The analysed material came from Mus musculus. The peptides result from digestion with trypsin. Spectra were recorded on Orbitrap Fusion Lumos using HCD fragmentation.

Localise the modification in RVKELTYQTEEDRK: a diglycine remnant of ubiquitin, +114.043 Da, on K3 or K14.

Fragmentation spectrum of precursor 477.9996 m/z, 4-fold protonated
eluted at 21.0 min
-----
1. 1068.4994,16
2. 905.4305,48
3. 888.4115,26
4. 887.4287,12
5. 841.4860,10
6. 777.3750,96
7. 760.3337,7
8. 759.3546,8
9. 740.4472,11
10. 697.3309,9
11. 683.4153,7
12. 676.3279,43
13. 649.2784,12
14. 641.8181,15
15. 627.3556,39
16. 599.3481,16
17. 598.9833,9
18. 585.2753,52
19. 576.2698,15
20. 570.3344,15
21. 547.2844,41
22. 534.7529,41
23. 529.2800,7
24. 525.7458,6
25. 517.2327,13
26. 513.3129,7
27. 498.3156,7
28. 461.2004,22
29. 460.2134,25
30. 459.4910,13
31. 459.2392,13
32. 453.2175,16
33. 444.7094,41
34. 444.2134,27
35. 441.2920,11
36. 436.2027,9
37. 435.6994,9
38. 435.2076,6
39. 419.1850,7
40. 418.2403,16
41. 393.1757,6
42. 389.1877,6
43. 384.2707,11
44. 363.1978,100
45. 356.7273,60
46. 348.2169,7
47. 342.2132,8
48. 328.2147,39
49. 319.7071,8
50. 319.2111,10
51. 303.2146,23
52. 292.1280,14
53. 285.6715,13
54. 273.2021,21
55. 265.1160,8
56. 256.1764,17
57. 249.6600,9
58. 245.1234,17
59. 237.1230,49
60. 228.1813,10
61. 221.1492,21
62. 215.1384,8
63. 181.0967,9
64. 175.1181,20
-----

The modification is assigned to K3: RVK[GG]ELTYQTEEDRK. On the basis of y9++ at 585.2753, y6 at 777.3750 and y7 at 905.4305, the site that fits is K3, not K14.

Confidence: 99%
Fragment assignments: 777.3750: y6; 585.2753: y9++; 237.1230: int. TY-CO; 905.4305: y7; 676.3279: y5; 444.7094: y7-NH3++; 534.7529: y8++; 547.2844: y4; 627.3556: b4; 444.2134: y7-H2O++; 888.4115: y7-NH3; 303.2146: y2; 256.1764: b2; 453.2175: y7++; 418.2403: y3; 1068.4994: y8; 641.8181: y10++; 576.2698: y9-H2O++; 292.1280: int. YQ; 887.4287: y7-H2O; 740.4472: b5; 228.1813: a2; 841.4860: b6; 697.3309: y11-H2O++; 249.6600: b3++; 342.2132: int. VK[GG]; 265.1160: int. TY; 759.3546: y6-H2O; 215.1384: int. LT; 498.3156: b3; 529.2800: y4-H2O; 389.1877: y6++; 393.1757: int. TYQ; 525.7458: y8-H2O++